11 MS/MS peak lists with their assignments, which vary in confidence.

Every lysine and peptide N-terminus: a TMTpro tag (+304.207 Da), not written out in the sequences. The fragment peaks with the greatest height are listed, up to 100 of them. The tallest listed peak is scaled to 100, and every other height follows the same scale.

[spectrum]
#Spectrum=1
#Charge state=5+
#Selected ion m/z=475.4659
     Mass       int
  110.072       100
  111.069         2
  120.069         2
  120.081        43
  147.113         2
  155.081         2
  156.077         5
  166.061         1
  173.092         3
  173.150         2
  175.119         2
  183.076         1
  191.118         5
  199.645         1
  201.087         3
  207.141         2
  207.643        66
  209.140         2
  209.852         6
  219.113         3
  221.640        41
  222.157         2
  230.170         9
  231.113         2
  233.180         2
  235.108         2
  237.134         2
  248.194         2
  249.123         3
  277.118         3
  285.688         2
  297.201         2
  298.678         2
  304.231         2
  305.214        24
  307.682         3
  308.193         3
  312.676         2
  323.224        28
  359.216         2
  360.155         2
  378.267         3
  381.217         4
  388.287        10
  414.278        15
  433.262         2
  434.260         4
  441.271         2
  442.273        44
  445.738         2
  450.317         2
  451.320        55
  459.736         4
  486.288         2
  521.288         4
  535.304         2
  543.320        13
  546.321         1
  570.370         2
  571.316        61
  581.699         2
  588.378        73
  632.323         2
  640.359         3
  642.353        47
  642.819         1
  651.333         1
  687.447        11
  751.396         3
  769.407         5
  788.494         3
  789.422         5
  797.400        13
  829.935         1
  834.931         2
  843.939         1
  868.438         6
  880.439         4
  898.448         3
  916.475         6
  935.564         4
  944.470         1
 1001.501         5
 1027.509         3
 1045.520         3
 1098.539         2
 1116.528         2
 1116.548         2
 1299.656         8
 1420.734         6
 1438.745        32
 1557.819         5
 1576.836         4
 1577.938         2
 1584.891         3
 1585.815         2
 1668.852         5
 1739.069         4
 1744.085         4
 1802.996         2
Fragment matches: -
Peptide call: unidentified

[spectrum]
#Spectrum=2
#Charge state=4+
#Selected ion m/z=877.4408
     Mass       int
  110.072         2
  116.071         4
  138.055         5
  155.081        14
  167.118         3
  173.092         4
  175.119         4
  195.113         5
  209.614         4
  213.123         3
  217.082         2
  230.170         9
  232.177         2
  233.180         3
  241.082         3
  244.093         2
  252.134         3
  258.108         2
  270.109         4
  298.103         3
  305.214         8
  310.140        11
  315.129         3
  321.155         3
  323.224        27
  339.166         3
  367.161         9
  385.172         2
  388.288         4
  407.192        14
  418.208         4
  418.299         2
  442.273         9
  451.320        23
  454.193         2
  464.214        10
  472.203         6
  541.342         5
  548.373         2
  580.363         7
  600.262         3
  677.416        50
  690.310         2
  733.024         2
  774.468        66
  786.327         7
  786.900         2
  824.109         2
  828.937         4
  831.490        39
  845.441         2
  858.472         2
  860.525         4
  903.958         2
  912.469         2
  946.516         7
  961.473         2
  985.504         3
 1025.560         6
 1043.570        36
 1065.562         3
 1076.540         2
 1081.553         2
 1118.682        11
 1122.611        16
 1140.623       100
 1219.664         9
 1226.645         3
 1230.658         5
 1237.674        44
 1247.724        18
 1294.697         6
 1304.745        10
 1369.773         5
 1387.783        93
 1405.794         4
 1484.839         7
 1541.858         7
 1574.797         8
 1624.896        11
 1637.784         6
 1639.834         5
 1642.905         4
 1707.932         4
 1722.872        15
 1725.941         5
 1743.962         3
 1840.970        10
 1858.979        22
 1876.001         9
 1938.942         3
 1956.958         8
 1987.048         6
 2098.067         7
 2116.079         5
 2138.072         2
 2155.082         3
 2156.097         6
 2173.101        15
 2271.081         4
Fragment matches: -
Peptide call: not identified

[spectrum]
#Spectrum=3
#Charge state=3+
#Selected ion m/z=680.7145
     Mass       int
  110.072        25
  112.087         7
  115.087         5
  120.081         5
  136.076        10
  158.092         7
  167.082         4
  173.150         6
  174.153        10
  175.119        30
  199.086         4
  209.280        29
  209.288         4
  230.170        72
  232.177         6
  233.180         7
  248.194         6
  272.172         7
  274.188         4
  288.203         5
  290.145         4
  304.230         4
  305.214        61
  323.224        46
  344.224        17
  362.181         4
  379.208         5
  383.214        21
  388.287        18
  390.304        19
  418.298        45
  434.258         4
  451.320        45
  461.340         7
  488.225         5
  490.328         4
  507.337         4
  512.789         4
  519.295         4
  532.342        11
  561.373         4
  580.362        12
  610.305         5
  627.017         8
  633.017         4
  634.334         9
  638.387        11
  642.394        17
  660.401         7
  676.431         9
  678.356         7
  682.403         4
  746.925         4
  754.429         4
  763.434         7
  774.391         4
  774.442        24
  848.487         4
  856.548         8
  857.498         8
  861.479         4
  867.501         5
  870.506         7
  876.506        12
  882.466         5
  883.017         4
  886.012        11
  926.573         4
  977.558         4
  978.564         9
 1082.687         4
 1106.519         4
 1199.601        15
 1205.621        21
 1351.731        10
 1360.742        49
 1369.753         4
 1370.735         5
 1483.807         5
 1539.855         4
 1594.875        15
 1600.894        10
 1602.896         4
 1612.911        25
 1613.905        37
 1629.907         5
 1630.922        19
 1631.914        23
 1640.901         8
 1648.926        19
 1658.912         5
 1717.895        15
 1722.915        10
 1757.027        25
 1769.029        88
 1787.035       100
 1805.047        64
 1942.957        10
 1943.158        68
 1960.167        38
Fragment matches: 305.214: cleaved tag, 418.298: b1, 451.320: y1, 774.442: b4, 390.304: a1, 642.394: b3-H2O, 580.362: y2, 532.342: b2, 660.401: b3, 861.479: b5
Peptide call: INQNSS(ph)KEK (prob. 65%); INQNS(ph)SKEK (prob. 20%)
The fragments leave the site open.

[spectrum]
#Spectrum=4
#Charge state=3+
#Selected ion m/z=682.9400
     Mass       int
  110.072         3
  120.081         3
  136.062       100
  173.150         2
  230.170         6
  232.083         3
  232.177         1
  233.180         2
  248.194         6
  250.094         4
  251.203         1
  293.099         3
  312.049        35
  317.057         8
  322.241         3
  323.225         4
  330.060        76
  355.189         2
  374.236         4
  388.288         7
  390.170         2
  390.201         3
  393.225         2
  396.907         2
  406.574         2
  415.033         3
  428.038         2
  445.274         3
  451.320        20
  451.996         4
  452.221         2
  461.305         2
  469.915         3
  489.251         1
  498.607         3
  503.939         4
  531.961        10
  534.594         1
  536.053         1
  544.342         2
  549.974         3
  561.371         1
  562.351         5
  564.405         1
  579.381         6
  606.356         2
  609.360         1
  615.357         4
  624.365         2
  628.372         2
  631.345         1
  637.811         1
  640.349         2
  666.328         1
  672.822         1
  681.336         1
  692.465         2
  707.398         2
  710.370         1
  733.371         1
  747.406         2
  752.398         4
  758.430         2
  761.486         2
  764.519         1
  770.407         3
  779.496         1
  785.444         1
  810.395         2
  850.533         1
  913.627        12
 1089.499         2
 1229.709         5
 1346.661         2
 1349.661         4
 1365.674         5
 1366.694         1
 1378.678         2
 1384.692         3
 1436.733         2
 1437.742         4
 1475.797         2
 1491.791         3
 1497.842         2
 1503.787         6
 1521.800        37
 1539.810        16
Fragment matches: -
Peptide call: none found

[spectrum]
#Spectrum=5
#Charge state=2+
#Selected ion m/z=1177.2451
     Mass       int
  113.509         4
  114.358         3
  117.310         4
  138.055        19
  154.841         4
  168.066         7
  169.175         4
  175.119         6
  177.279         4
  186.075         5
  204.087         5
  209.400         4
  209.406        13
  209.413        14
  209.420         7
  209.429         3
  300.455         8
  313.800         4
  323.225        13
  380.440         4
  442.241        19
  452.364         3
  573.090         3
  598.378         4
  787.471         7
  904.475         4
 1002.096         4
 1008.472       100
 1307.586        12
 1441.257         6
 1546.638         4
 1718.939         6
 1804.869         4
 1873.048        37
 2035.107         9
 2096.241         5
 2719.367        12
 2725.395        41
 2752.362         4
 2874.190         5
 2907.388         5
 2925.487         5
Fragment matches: -
Peptide call: unassigned

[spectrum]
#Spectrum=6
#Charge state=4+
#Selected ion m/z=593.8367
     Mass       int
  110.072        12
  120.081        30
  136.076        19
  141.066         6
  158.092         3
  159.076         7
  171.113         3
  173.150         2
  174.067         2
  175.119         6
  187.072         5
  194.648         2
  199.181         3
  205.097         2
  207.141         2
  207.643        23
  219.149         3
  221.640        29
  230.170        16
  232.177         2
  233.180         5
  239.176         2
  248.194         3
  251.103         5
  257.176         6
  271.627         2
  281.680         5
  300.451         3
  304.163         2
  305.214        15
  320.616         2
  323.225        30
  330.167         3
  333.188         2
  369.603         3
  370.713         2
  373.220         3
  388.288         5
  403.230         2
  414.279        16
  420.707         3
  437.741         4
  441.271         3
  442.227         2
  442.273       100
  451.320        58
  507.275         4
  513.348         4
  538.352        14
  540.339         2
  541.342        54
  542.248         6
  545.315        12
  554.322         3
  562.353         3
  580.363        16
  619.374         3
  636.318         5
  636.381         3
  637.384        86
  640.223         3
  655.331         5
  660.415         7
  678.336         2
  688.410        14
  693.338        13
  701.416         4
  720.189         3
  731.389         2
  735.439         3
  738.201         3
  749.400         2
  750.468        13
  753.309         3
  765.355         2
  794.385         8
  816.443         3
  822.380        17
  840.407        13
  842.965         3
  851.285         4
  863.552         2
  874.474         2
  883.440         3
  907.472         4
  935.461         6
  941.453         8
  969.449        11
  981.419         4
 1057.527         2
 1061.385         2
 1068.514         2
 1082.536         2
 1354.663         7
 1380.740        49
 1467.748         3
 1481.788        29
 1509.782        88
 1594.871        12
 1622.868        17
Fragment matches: -
Peptide call: none found

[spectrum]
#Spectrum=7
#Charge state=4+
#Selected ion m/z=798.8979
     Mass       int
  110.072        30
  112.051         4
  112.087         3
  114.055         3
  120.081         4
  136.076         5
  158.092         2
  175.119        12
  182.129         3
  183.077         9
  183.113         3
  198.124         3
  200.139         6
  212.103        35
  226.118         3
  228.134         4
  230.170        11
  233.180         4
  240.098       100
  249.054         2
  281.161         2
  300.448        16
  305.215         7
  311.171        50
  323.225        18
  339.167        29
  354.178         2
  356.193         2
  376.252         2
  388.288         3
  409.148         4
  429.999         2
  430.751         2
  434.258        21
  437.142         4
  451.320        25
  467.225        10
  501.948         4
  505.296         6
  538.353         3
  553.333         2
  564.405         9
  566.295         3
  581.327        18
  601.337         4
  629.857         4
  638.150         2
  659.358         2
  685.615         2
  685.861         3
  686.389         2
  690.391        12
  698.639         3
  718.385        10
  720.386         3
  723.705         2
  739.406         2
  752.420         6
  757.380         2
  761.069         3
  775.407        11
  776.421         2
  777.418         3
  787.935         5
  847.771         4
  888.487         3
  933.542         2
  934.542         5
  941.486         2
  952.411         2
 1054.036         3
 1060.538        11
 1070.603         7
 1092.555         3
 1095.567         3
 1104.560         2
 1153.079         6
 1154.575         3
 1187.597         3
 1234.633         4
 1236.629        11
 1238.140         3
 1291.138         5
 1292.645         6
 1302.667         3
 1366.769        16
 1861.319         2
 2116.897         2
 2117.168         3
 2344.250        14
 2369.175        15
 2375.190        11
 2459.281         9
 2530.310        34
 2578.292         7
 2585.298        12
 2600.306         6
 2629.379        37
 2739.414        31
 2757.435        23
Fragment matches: -
Peptide call: no reliable match

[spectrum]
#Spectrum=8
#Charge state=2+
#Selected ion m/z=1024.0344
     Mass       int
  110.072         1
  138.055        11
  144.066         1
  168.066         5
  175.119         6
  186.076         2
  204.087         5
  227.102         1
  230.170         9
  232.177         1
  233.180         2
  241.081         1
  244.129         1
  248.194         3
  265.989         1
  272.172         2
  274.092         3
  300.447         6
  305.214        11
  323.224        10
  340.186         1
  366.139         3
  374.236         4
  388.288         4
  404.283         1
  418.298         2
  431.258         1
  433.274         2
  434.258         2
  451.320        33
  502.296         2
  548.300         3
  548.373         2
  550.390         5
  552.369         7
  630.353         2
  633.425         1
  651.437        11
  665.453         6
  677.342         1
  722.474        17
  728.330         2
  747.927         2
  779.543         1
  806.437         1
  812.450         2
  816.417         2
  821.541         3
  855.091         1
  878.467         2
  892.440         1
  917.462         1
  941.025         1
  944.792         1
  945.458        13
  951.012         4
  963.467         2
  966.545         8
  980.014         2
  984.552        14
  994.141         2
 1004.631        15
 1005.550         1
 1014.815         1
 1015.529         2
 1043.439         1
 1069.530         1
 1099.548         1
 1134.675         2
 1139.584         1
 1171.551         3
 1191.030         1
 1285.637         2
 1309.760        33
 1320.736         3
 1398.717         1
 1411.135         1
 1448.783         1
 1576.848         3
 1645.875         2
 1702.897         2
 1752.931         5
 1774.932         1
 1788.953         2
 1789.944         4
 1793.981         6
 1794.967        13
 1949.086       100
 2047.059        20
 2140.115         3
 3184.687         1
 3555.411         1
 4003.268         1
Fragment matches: 451.320: y1, 2047.059: parent, 1004.631: y6, 945.458: b7-H3PO4, 305.214: cleaved tag, 552.369: y2, 665.453: y3, 1171.551: b9-H3PO4, 630.353: b4-H3PO4, 816.417: b6-H3PO4, 502.296: b3-H3PO4, 728.330: b4, 1015.529: parent-NH3++, 1043.439: b7, 431.258: b2-H3PO4
Peptide call: S(ph)GAQGEEPELLTK (prob. 99%)
Molecular formula: C73[13C]14H146N17[15N]4O32P; Share of listed intensity explained: 24%

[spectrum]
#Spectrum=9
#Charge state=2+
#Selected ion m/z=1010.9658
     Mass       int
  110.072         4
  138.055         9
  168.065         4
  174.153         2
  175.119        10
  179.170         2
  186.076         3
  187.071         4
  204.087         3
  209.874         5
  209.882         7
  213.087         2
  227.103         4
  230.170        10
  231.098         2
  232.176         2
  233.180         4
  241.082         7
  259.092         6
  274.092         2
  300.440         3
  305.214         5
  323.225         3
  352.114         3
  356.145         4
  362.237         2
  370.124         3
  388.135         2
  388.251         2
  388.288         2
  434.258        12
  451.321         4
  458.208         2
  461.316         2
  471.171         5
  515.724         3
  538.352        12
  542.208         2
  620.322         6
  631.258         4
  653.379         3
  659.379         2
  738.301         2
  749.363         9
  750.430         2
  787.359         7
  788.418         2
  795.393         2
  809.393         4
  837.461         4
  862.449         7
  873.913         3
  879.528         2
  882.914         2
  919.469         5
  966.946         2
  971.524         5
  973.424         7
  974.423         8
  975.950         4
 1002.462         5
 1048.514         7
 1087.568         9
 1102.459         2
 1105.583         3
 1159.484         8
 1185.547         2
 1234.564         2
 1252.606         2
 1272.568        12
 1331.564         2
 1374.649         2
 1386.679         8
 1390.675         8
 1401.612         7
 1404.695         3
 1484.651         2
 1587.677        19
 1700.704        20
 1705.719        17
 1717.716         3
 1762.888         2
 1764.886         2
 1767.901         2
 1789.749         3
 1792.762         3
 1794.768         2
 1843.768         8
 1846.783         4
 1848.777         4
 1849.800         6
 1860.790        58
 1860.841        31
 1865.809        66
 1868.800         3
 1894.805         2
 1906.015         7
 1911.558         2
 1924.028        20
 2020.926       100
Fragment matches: -
Peptide call: no confident match

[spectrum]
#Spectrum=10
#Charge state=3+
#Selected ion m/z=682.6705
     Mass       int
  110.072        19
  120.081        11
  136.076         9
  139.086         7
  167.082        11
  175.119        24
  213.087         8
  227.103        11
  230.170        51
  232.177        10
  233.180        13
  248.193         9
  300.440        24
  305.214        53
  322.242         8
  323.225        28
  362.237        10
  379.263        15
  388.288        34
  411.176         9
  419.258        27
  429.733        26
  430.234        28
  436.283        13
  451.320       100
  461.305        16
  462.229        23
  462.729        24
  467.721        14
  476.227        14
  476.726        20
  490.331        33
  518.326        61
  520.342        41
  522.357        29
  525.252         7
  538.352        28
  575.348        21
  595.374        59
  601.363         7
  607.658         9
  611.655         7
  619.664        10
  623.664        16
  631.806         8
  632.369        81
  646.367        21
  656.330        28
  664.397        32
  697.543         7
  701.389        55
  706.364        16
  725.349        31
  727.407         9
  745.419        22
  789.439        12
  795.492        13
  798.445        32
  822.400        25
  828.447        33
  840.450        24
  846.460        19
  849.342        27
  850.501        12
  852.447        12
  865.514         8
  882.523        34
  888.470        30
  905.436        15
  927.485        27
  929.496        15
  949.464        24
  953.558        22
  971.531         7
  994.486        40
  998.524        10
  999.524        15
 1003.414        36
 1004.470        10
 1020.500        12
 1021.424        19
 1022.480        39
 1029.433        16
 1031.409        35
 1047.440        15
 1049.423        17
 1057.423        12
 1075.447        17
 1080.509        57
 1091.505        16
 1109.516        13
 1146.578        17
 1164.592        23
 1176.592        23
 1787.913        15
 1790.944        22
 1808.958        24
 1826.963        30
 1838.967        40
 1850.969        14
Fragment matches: -
Peptide call: no peptide assigned

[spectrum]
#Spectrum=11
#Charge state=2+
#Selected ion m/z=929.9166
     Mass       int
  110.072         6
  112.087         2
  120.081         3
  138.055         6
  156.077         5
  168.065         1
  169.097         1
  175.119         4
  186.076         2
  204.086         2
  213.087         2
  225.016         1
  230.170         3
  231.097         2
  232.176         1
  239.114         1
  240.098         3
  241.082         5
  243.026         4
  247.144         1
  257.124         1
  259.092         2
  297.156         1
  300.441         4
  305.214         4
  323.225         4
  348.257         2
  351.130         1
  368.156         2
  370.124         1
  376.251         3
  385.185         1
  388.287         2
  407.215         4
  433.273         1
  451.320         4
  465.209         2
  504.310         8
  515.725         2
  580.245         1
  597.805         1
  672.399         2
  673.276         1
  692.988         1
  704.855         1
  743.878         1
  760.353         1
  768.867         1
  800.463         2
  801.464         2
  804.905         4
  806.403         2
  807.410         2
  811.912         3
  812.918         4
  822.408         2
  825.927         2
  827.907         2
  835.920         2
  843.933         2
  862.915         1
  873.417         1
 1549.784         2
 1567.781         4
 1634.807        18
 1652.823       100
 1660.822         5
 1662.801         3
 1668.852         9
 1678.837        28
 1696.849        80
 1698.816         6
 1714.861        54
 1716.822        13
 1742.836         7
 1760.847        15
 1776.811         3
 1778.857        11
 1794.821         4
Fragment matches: -
Peptide call: none found

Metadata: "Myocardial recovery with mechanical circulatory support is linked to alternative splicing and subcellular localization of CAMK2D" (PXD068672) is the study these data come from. This sample is of Homo sapiens origin. enzyme=trypsin. Instrument of acquisition: Q Exactive HF-X. Where isotope peaks gave a fragment's charge, it was converted to its singly charged m/z.